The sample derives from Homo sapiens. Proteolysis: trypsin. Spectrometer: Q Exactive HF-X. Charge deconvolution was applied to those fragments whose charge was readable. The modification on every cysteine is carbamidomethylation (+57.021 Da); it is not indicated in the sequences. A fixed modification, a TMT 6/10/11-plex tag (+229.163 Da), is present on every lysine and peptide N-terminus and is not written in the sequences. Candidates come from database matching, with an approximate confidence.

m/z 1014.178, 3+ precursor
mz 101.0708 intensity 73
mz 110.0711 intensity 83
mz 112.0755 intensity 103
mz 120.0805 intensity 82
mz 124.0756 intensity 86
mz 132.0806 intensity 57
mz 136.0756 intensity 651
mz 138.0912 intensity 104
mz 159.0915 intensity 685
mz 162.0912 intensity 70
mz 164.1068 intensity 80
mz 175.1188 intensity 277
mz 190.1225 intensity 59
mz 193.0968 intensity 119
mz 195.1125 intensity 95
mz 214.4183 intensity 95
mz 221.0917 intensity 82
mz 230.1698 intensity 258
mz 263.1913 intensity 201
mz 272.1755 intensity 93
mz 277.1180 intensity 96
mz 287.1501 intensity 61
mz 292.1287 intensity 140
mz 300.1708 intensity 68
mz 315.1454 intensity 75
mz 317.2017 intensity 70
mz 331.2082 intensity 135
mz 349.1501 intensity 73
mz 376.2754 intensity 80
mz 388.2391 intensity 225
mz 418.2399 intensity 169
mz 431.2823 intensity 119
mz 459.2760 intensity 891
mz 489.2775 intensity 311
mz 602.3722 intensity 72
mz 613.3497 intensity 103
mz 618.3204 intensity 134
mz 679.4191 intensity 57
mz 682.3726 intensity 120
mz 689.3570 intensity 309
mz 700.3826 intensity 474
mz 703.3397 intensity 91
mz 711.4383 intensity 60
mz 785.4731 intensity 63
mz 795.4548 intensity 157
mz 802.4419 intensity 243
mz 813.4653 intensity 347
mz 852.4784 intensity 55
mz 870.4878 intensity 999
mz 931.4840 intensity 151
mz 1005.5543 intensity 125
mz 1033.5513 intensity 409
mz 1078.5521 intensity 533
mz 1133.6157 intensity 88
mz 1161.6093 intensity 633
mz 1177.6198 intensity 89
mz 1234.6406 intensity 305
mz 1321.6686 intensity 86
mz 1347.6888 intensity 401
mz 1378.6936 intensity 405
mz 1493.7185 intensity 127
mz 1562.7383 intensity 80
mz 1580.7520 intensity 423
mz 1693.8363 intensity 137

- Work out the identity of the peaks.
  101.0708 is immonium Q, 120.0805 is immonium F, 136.0756 is immonium Y, 159.0915 is immonium W, 175.1188 is y1, 193.0968 is int(GY-CO), 221.0917 is int(GY), 230.1698 is whole tag, 272.1755 is int(WL-CO), 277.1180 is int(FE), 287.1501 is int(QW-CO), 292.1287 is int(YQ), 300.1708 is int(WL), 315.1454 is int(QW), 317.2017 is b1, 331.2082 is y3, 349.1501 is int(GYQ), 388.2391 is b2, 418.2399 is y4, 431.2823 is a3, 459.2760 is b3, 489.2775 is y5, 613.3497 is b5, 618.3204 is y6, 682.3726 is b6-H2O, 689.3570 is y7, 700.3826 is b6, 785.4731 is a7, 795.4548 is b7-H2O, 802.4419 is y8, 813.4653 is b7, 852.4784 is b8-H2O, 870.4878 is b8, 931.4840 is y9, 1005.5543 is a9, 1033.5513 is b9, 1078.5521 is y10, 1133.6157 is a10, 1161.6093 is b10, 1177.6198 is y11, 1234.6406 is y12, 1321.6686 is y13, 1347.6888 is b11, 1378.6936 is y14, 1493.7185 is y15, 1562.7383 is y16-H2O, 1580.7520 is y16, 1693.8363 is y17

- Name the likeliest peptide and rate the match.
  {"SAAPGSLGYQWLSDGSGVFEIAEASGVR": "99%"}

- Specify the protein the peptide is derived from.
  Heat shock protein 75 kDa, mitochondrial (TRAP1, Q12931), residues 221 to 248.

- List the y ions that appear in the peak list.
  y1, y3, y4, y5, y6, y7, y8, y9, y10, y11, y12, y13, y14, y15, y16 and y17.

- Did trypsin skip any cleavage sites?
  None were missed.

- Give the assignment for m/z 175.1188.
  Peak at m/z 175.1188, assigned y1: the last residue (R), charge 1+.